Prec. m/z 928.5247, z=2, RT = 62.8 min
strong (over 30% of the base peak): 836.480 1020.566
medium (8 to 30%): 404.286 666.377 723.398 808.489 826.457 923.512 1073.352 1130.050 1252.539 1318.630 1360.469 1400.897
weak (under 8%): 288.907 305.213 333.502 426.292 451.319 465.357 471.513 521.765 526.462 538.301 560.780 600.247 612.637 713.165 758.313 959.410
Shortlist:
#1 (tmtpro)-VFDGIPPPYDK(tmtpro) (99%)
Elemental formula: C76[13C]14H136N14[15N]4O23
Calculated monoisotopic mass: 1855.0377 Da
Matched intensity: 64%
Backbone bonds with an ion: 7 of 10
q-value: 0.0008
Neutral mass: 1855.035 Da
Stretches of unproven order: F2-D3, P8-D10
Fragment ions: intact tag 305.213, b1 404.286, y1 451.319, b3 666.377, b4 723.398, a5 808.489, y4 826.457, b5 836.480, y5 923.512, y6 1020.566

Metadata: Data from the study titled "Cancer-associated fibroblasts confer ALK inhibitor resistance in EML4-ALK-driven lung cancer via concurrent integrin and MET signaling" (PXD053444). The sample derives from Homo sapiens. Sample details: run type: fraction series; extract: whole proteome (no phospho-enrichment); tmt channels: vehicle (DMSO) or ALK inhibitor (AL1), monoculture or coculture with fibroblasts, 4 replicates each; fraction: 18. The digesting enzyme was trypsin. MS/MS acquired on Q Exactive.